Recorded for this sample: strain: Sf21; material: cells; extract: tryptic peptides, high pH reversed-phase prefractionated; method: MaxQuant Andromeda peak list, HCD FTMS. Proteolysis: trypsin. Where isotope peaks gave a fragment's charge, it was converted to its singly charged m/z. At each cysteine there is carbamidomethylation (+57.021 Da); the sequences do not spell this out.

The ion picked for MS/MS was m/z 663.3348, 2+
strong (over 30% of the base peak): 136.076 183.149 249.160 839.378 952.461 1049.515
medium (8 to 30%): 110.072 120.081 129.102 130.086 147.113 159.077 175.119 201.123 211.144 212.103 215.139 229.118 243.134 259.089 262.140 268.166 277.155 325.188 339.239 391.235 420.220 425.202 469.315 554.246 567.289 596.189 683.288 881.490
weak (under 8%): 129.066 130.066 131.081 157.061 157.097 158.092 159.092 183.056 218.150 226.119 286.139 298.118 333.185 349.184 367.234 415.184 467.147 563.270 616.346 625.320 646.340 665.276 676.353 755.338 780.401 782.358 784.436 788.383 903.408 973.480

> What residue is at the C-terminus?
Lysine, symbol K.

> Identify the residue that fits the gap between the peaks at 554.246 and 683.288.
The spacing of 129.042 matches glutamate (E), whose residue mass is 129.043.

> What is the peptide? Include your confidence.
1. YLPLGVEEYDK [99%]

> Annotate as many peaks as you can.
136.076 Imm-Y, 839.378 y7, 183.149 int(LP-28), 249.160 a2, 1049.515 y9, 952.461 y8, 129.102 y1-18, 147.113 y1, 211.144 int(LP), 425.202 y3, 277.155 b2, 268.166 int(PLG), 130.086 y1-17, 683.288 y5, 201.123 int(VE-28), 262.140 y2, 554.246 y4, 229.118 int(VE), 665.276 y5-18, 415.184 int(GVEE), 625.320 int(PLGVEE), 367.234 int(PLGV), 782.358 y6, 286.139 int(GVE), 157.097 int(GV)

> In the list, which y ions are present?
y1, y2, y3, y4, y5, y6, y7, y8 and y9.

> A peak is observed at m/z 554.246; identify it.
The peak at m/z 554.246 is assigned to y4, which represents the last 4 residues (EYDK), charge 1+.

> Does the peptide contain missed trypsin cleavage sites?
No site was missed.